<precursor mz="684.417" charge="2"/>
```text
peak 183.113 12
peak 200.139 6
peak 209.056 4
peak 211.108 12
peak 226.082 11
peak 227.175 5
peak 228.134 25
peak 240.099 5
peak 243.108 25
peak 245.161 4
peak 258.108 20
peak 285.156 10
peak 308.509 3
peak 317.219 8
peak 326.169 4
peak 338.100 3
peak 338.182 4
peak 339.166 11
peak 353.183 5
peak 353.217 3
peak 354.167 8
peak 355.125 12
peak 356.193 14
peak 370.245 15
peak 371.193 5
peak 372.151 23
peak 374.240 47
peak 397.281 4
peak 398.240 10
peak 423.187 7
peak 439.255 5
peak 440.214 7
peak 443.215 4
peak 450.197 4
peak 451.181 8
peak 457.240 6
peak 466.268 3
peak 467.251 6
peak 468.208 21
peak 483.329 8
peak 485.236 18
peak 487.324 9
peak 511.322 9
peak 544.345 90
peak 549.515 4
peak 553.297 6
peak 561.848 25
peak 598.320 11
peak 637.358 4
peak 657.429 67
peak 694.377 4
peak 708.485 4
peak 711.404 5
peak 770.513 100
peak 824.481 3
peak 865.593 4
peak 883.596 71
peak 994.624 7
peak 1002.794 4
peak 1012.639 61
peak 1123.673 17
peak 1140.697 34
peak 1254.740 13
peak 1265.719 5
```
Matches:
#1 INQEILLGIGGIK (99%)
Mods: none | Chemical formula: C62H110N16O18 | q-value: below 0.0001 | Taxon: Chlorobaculum tepidum | Residues the ladder does not order: G11-K13
Peaks accounted for: 200.14 is a2, 211.11 is b2-NH3, 227.18 is internal-IL, 228.13 is b2, 240.10 is internal-QE-H2O, 243.11 is internal-NQ, 258.11 is internal-QE, 285.16 is internal-GIGG, 317.22 is y3, 338.18 is b3-H2O, 339.17 is b3-NH3, 353.18 is internal-QEI-H2O, 356.19 is b3, 371.19 is internal-QEI, 372.15 is internal-NQE, 374.24 is y4, 397.28 is internal-ILLG, 457.24 is a4, 468.21 is b4-NH3, 485.24 is b4, 487.32 is y5, 544.35 is y6, 561.85 is y11-H2O²⁺, 598.32 is b5, 657.43 is y7, 694.38 is b6-NH3, 711.40 is b6, 770.51 is y8, 824.48 is b7, 883.60 is y9, 994.62 is y10-H2O, 1012.64 is y10, 1123.67 is y11-NH3, 1140.70 is y11, 1254.74 is y12

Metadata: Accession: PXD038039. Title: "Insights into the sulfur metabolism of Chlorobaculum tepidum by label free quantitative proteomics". The sample comes from Chlorobaculum tepidum TLS. Conditions of this sample: material: whole cell lysate; time: 40 hours post incubation. The sample was digested using trypsin. Dissociation method: HCD.